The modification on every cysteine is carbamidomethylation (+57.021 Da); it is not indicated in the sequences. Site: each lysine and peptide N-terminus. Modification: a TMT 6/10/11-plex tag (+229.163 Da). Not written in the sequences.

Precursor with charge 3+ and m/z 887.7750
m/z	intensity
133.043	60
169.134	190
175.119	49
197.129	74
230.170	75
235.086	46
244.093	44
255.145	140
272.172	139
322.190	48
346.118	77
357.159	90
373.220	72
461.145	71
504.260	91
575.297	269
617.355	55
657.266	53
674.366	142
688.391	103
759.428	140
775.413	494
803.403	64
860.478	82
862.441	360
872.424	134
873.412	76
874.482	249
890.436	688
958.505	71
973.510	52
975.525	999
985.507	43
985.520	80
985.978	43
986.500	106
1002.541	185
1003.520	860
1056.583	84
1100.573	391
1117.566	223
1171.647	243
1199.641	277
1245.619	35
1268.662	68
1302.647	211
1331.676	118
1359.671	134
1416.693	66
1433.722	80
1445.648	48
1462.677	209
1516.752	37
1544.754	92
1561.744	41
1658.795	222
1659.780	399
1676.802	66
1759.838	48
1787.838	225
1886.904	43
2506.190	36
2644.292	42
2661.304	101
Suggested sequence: RQECSIPVCGQDQVTVAMTPR - 99%
Chemical formula: C106[13C]4H186N33[15N]O36S3 | Calculated monoisotopic mass: 2660.3036 Da | Intensity explained: 90% | Bond coverage: 18 of 20 | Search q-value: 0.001 | Species: Homo sapiens | Observed mass: 2660.303 Da
Explained peaks: 133.043 is imm C(cam), 169.134 is PV-28 internal, 175.119 is y1, 197.129 is PV internal, 230.170 is cleaved tag, 244.093 is QD internal, 255.145 is y2-17, 272.172 is y2, 322.190 is b3^2, 346.118 is CGQ internal, 357.159 is PVC internal, 373.220 is y3, 461.145 is CGQD internal, 504.260 is y4, 575.297 is y5, 657.266 is PVCGQD internal, 674.366 is y6, 775.413 is y7, 803.403 is b4, 862.441 is a5, 872.424 is b5-18, 873.412 is b5-17, 874.482 is y8, 890.436 is b5, 975.525 is a6, 985.507 is b6-18, 986.500 is b6-17, 1002.541 is y9, 1003.520 is b6, 1100.573 is b7, 1117.566 is y10, 1171.647 is a8, 1199.641 is b8, 1245.619 is y11, 1302.647 is y12, 1331.676 is a9, 1359.671 is b9, 1416.693 is b10, 1445.648 is y13-17, 1462.677 is y13, 1516.752 is a11, 1544.754 is b11, 1561.744 is y14, 1658.795 is y15, 1659.780 is b12, 1759.838 is a13, 1787.838 is b13, 1886.904 is b14, 2661.304 is precursor

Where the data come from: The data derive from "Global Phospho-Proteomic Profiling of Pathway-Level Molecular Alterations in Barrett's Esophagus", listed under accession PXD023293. The sample analysed here came from Homo sapiens. Conditions of this sample: material: esophageal biopsy; multiplexed: Barrett's esophagus, paired adjacent normal and non-Barrett's control biopsies. The proteins had been digested by trypsin. Data acquired on Q Exactive HF-X. Processing: isotope clusters collapsed and converted to charge 1; other peaks left as measured.